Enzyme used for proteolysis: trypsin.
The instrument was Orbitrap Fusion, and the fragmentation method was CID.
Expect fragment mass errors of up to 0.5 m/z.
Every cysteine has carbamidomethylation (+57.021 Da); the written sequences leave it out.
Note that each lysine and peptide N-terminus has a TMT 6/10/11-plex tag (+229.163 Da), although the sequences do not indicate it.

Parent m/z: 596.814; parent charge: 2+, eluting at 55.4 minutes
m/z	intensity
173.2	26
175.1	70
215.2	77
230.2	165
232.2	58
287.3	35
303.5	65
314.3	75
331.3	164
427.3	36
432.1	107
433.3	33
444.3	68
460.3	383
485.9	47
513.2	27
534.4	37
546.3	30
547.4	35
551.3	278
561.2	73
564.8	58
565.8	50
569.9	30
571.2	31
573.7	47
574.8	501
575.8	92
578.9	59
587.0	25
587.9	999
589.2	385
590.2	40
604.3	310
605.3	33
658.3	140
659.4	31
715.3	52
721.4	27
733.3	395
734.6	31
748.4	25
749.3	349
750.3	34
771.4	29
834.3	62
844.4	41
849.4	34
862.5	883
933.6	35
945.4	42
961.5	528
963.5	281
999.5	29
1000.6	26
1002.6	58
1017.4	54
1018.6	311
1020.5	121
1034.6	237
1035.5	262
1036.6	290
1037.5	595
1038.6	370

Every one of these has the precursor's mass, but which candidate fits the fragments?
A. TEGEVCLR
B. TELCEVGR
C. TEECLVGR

TEECLVGR, candidate C. For the b and y ions, the match counts are 8 for A, 11 for B and 13 for C.

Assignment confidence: 99%
Annotated peaks: 587.9 -> parent-H2O²⁺, 862.5 -> y7 or b5, 961.5 -> b6, 733.3 -> y6, 589.2 -> b3, 460.3 -> b2, 749.3 -> b4, 1018.6 -> b7, 604.3 -> y5, 331.3 -> y3 or b1, 432.1 -> a2 or y7²⁺, 215.2 -> y2-NH3, 314.3 -> y3-NH3, 561.2 -> a3, 175.1 -> y1, 444.3 -> y4, 232.2 -> y2, 715.3 -> y6-H2O, 590.2 -> b3 M+1, 427.3 -> y4-NH3, 750.3 -> b4 M+1, 605.3 -> y5 M+1, 571.2 -> b3-H2O, 721.4 -> a4